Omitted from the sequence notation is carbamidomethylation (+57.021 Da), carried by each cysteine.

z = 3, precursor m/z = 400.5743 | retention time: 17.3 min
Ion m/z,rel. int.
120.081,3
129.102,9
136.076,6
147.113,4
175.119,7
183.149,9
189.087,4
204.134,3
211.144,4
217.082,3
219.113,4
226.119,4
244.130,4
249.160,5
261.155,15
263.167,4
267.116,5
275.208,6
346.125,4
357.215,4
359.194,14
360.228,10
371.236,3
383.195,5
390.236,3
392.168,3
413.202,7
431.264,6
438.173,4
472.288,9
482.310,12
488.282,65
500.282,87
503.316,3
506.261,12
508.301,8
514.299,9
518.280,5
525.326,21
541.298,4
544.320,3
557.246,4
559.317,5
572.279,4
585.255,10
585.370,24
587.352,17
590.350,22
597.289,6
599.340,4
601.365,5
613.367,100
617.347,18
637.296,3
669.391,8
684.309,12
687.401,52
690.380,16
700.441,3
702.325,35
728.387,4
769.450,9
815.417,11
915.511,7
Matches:
1. RLTELVGAVGGK (confidence 0.99)
Modified residues: none
Chemical formula: C52H94N16O16
Theoretical neutral mass: 1198.7034 Da
Error: -1.9 ppm
Explained intensity: 47%
Bonds covered: 9 of 11
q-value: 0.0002
From protein: argininosuccinate lyase (PPAR00522_LOCUS21119, A0A7S0VKC7)
Measured neutral mass: 1198.701 Da
Assignments: y1-H2O 129.102, y1 147.113, y2 204.134, y3-NH3 244.130, y3 261.155, y4 360.228, b3 371.236, y5 431.264, a4 472.288, y6 488.282, b4 500.282, a5 585.370, y7 587.352, b5 613.367, y8 700.441, b7 769.450

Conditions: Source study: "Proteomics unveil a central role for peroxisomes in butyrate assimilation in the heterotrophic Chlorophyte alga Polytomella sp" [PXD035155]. Sample species: Polytomella sp. SAG 198.80. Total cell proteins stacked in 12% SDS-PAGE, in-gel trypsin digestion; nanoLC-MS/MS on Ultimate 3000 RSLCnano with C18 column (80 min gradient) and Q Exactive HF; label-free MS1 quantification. The sample: strain: SAG 198.80; material: cells; medium: HBP medium with butyrate (1 gC/L); time: exponential growth phase. Proteolytic enzyme: trypsin. Tandem mass spectra were obtained on Q Exactive HF.